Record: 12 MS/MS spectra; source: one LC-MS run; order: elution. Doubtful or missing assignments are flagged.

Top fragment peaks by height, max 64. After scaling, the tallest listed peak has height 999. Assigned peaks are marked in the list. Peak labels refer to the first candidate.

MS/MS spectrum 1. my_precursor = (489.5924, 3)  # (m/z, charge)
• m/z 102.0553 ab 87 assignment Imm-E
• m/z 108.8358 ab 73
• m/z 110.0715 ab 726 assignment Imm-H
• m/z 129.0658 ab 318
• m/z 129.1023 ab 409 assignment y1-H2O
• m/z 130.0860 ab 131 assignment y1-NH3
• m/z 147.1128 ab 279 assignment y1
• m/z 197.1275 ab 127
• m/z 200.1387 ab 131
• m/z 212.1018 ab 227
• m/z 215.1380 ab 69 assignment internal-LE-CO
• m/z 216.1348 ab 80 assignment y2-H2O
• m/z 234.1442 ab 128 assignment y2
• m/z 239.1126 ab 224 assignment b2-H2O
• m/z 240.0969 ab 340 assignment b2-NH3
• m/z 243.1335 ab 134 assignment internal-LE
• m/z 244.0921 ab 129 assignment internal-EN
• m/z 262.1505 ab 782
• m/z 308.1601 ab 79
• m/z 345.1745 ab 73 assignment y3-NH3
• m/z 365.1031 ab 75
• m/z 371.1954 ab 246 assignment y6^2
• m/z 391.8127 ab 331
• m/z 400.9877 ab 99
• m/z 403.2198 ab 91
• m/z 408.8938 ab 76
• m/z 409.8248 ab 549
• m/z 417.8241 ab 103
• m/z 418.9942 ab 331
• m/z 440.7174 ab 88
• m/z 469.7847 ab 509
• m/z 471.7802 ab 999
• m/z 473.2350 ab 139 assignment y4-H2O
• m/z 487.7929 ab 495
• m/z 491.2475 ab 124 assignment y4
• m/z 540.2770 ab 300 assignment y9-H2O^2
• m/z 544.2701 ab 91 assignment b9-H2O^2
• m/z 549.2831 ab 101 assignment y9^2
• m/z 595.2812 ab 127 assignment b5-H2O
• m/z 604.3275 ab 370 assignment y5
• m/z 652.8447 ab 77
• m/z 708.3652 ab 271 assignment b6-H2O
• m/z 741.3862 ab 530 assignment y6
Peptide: QQLENIHLEQSK - 99%
Modified residues: none
Chemical formula: C62H103N19O22
Cleavages seen: 6 of 11
Order not fixed by the main ion series: Q1-L3, E4-I6, E9-Q10

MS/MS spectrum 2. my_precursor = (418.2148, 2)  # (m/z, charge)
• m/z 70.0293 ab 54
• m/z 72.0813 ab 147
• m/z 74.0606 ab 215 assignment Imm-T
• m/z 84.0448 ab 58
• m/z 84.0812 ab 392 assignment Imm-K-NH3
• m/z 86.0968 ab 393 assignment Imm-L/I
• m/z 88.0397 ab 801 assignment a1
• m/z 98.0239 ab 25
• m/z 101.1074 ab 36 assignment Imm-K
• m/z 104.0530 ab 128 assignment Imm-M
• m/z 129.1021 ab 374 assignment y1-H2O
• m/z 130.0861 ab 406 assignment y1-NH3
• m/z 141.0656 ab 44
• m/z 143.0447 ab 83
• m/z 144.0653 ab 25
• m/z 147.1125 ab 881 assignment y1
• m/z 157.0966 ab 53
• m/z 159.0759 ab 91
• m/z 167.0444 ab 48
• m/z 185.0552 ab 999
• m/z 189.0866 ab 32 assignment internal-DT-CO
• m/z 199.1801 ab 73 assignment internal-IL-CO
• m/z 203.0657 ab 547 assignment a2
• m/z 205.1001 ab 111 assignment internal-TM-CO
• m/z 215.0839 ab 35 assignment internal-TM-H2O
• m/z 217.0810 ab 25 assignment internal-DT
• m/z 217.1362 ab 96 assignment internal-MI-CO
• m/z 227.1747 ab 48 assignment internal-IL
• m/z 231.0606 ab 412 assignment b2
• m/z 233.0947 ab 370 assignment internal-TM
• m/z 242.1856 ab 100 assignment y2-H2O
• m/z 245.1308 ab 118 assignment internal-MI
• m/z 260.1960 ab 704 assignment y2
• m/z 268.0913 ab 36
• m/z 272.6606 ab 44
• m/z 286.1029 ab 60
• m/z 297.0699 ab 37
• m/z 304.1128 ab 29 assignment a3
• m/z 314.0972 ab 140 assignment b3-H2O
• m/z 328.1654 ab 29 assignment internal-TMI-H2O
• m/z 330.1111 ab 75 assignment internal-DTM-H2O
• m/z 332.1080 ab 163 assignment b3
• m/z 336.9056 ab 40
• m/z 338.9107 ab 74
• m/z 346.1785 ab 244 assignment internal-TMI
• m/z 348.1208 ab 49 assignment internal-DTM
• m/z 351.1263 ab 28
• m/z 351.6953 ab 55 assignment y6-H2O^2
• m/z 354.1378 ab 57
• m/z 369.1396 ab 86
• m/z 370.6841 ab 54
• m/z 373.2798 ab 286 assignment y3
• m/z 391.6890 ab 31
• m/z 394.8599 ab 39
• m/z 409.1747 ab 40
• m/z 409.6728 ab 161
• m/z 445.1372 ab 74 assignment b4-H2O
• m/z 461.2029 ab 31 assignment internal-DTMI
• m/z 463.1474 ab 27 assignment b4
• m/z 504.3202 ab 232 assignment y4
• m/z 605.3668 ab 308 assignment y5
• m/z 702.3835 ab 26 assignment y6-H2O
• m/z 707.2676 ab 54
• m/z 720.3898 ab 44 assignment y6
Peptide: DDTMILK - 50% / DDTMLLK - 50%
I/L variants: identical fragment masses.

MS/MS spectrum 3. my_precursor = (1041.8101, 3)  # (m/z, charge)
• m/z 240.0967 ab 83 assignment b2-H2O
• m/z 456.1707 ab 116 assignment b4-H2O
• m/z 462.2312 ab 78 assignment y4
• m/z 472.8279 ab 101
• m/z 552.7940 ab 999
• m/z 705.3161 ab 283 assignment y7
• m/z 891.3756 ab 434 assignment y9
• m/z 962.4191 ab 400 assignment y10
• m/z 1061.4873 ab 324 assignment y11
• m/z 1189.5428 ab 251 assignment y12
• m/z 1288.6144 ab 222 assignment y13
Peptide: EQDTPAEGHVGGTGQGAGSVVQVAGEGADTEGR - 60% / something unlisted - 40%

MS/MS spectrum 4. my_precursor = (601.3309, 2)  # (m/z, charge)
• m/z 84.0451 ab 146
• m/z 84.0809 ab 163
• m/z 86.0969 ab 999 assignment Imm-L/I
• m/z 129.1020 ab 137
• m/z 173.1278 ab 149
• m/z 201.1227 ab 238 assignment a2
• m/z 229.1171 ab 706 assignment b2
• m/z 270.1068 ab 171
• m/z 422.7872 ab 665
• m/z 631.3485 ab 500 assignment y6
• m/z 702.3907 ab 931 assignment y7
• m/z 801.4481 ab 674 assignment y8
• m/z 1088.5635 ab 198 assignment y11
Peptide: IDATVATNIAGR - 90%
Modified residues: none
Chemical formula: C50H88N16O18
Cleavages seen: 5 of 11
Order not fixed by the main ion series: A3-T4, T7-R12

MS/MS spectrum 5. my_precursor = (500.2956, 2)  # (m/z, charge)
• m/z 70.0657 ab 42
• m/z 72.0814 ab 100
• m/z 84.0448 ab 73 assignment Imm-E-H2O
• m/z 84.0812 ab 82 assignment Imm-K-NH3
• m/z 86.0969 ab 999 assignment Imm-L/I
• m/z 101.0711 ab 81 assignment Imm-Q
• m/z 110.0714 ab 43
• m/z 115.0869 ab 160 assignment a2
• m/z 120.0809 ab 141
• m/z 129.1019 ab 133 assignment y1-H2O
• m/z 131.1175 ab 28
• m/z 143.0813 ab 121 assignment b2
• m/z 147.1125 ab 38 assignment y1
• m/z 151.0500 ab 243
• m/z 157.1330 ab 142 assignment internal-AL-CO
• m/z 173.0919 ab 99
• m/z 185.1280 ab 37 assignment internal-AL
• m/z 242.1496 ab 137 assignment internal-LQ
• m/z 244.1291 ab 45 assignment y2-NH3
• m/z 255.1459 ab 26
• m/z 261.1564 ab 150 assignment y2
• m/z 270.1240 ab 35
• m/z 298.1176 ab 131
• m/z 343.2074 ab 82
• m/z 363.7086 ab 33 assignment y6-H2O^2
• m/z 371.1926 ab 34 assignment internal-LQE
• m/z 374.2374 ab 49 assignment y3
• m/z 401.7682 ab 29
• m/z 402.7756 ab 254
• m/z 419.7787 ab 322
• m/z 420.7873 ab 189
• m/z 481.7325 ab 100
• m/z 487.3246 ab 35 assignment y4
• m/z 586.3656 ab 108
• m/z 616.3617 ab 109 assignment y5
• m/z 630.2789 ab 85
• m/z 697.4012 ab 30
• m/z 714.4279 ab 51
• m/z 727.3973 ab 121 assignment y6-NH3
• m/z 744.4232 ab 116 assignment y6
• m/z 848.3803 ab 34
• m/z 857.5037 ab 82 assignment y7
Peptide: AALQELLNK - 99%
Modified residues: none
Chemical formula: C44H78N12O14
Cleavages seen: 7 of 8
Order not fixed by the main ion series: none

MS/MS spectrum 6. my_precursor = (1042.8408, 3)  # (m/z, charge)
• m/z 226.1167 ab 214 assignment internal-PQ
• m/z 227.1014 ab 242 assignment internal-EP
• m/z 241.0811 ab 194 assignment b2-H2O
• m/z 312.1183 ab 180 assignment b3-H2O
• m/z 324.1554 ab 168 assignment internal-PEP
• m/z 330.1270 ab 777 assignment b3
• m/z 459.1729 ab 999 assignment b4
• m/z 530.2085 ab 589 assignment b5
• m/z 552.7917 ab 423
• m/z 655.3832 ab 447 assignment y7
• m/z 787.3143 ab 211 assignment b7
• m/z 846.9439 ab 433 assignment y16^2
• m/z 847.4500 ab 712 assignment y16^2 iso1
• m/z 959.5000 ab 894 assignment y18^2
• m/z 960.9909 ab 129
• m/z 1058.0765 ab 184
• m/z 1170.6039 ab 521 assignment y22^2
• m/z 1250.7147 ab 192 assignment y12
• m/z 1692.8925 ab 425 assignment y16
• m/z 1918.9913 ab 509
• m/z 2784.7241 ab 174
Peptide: (+42.01)-SEAEAQEPEPVPQPESEPEIQKPGIAAAR - 90%
Modified residues: acetylation on the N-terminus
Chemical formula: C134H212N36O50
Cleavages seen: 8 of 28
Order not fixed by the main ion series: S1-A3, Q6-E7, P8-V11, P12-Q13, P14-E17, P18-K22, P23-R29

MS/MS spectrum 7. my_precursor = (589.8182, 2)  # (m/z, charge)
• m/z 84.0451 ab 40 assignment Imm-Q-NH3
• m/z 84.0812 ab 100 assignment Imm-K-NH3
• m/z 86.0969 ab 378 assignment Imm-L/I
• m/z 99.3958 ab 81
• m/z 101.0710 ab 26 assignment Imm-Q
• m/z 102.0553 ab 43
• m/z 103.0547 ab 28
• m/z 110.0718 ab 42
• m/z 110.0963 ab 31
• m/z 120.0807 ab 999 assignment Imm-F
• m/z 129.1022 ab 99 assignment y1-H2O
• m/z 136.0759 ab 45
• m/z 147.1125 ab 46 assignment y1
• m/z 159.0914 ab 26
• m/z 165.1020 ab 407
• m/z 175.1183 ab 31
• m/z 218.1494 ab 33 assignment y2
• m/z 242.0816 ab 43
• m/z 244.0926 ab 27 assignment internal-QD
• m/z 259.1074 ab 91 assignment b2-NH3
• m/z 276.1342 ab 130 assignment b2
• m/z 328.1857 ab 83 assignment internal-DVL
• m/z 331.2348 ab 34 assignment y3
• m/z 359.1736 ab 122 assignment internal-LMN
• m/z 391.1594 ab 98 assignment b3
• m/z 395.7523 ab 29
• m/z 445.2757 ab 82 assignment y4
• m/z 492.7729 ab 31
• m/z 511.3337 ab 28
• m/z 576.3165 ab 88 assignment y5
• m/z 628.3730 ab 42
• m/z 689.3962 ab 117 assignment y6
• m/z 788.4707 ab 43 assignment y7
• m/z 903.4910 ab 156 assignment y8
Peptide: FQDVLMNLAK - 99%
Modified residues: none
Chemical formula: C53H87N13O15S
Cleavages seen: 8 of 9
Order not fixed by the main ion series: F1-Q2

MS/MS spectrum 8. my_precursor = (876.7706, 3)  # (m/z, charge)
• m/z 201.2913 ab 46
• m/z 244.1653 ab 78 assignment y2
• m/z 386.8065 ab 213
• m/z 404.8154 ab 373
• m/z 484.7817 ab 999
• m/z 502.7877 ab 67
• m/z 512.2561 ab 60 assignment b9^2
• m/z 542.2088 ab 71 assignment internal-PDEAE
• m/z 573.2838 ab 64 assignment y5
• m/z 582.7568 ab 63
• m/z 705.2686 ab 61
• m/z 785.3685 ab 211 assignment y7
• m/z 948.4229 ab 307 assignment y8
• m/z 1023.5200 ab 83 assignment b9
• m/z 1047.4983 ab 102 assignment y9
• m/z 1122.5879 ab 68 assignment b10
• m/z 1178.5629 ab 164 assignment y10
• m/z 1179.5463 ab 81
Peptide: LGKDPTTYFVVGTAMVYPDEAEPK - 90%
Modified residues: none
Chemical formula: C120H182N26O38S
Cleavages seen: 8 of 23
Taxon: Xenopus laevis
Order not fixed by the main ion series: L1-F9, V11-A14, P18-D19, E20-E22, P23-K24

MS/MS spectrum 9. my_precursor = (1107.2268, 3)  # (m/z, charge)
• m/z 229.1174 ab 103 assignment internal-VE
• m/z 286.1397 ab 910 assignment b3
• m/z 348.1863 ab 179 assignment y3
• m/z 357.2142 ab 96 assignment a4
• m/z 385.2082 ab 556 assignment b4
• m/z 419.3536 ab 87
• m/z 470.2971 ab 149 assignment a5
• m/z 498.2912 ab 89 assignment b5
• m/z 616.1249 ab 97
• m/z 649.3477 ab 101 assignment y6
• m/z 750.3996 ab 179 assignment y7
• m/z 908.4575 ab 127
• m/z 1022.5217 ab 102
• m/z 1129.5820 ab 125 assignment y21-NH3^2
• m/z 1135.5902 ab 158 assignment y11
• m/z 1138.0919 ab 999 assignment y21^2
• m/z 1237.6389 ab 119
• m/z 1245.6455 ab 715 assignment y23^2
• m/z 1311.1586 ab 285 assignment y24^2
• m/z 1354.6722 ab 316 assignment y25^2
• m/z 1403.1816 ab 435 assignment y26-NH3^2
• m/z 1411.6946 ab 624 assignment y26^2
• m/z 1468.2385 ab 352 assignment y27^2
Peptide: GVEVLNSMSQPVELSDRETLLNSATTSLNSK - 90%
Modified residues: none
Chemical formula: C138H235N39O53S
Cleavages seen: 11 of 30
Taxon: Xenopus laevis
Order not fixed by the main ion series: G1-E3, S9-Q10, P11-L20, L21-A24, T26-L28, N29-K31

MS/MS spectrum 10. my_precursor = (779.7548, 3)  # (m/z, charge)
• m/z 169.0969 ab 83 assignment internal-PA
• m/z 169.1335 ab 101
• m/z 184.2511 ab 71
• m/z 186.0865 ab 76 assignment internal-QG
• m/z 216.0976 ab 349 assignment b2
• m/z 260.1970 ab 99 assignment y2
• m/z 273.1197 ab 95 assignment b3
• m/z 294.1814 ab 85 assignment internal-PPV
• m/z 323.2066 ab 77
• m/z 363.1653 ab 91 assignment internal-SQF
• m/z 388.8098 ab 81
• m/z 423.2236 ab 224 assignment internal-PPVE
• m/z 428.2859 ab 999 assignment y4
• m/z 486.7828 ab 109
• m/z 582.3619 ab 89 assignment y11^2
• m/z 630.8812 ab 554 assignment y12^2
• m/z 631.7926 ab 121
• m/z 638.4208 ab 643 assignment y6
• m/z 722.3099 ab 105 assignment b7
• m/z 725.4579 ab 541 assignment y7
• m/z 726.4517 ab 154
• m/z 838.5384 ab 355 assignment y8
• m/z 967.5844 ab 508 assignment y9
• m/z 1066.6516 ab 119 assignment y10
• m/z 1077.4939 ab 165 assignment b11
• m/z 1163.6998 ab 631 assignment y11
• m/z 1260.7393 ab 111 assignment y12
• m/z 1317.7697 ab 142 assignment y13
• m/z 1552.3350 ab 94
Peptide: SQGSSQFLGQGPPVELSPLPALK - 99%
Modified residues: none
Chemical formula: C105H169N27O33
Cleavages seen: 13 of 22
Taxon: Xenopus laevis
Order not fixed by the main ion series: S1-Q2, S4-F7, L8-Q10, P18-L19, P20-A21, L22-K23

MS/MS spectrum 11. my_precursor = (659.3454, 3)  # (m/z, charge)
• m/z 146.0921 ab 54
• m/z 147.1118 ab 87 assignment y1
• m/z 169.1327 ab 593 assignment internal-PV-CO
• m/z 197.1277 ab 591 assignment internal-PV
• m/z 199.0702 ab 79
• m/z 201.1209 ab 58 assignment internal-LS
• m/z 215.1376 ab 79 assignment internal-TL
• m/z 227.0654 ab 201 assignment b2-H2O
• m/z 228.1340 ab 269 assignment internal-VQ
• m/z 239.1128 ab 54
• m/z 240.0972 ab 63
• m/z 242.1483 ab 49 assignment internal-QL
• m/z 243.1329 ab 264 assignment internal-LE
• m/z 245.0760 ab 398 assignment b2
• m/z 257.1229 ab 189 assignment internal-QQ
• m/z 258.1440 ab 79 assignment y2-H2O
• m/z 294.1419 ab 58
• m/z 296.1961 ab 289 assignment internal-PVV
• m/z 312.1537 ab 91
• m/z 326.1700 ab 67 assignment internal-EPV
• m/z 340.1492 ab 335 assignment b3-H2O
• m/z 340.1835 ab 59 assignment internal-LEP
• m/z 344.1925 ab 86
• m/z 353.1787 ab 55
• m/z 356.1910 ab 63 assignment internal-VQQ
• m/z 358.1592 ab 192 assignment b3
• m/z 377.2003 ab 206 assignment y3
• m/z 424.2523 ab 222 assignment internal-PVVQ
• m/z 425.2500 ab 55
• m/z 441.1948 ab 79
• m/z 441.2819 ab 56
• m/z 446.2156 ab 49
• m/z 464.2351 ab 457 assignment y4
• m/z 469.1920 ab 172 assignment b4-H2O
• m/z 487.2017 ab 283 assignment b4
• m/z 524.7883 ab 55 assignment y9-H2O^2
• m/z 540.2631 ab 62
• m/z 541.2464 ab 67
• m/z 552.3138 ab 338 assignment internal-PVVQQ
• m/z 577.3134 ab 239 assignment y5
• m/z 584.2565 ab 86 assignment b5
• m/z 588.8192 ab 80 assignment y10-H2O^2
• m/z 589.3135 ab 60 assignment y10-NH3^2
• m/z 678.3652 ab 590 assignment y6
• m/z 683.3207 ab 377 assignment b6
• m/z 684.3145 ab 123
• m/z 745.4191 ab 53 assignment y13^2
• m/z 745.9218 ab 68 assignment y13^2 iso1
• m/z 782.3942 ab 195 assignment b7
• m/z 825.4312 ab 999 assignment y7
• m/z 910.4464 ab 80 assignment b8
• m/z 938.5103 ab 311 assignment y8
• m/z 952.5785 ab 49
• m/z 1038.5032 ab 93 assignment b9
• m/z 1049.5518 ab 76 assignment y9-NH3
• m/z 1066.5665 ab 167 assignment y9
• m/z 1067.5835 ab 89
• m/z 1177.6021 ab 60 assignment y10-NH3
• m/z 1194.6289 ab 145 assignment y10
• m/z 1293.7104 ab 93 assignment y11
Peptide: EDLEPVVQQLFTLSTEK - 99%
Modified residues: none
Chemical formula: C88H142N20O31
Cleavages seen: 14 of 16
Order not fixed by the main ion series: E1-D2, T15-E16

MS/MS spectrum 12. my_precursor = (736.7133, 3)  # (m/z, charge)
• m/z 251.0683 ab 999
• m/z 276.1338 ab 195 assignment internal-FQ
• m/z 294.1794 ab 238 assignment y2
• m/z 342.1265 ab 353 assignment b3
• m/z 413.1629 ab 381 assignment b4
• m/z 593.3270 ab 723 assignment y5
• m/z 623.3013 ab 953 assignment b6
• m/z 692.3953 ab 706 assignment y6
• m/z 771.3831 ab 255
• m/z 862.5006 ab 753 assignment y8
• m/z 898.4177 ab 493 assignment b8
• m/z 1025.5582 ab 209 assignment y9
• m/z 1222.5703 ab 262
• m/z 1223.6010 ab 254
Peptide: DPEAPIFQVADYGLVADLFK - 90%
Modified residues: none
Chemical formula: C104H154N22O31
Cleavages seen: 9 of 19
Order not fixed by the main ion series: D1-E3, P5-I6, F7-Q8, V9-D11, G13-L14, A16-L18, F19-K20

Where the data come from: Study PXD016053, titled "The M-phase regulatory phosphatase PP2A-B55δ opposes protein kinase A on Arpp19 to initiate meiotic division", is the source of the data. This sample is of Xenopus laevis origin. Digest: trypsin. The instrument was Q Exactive Plus.